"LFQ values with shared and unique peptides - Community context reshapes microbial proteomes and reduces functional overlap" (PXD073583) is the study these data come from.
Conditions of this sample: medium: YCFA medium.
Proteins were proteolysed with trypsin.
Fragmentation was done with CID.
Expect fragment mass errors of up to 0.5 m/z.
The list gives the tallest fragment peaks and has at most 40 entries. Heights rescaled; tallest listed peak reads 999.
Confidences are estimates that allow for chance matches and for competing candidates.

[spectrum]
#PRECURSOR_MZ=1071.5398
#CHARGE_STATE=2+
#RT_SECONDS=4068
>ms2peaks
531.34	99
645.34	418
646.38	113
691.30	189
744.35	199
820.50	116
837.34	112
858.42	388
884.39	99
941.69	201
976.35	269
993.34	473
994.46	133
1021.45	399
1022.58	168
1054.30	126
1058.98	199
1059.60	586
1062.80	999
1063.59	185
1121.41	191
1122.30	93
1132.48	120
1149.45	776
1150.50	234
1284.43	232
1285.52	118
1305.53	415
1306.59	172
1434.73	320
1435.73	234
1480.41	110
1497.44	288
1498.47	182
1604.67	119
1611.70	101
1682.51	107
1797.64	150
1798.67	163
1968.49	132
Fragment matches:
531.34,y(5)
645.34,y(6)
646.38,y(6) iso1
691.30,b(6)-17
744.35,y(7)
837.34,b(7)
858.42,y(8)
884.39,y(16)(2+)
941.69,y(17)(2+)
976.35,b(9)-17
993.34,b(9)
994.46,b(9) iso1
1021.45,y(9)
1022.58,y(9) iso1
1062.80,p-18(2+)
1121.41,b(10)
1122.30,b(10) iso1
1132.48,y(10)-17
1149.45,y(10)
1150.50,y(10) iso1
1284.43,b(11)
1285.52,b(11) iso1
1305.53,y(12)
1306.59,y(12) iso1
1434.73,y(13)
1435.73,y(13) iso1
1497.44,b(13)
1498.47,b(13) iso1
1604.67,y(15)
1611.70,b(14)
1682.51,b(15)
1797.64,b(16)
1798.67,b(16) iso1
Best hit: LFNYGIEGVQYNVNADGLR, high, 99%
Modified residues: none
Elemental formula: C96H144N26O30
Calculated mass: 2141.0542 Da
Mass error: +5.1 ppm
Share of listed intensity explained: 85%
Cleavages seen: 13 of 18
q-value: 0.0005
Protein's organism: Butyrivibrio fibrisolvens
Order not shown by the fragments: L1-F2, G5-I6, G8-V9, G17-R19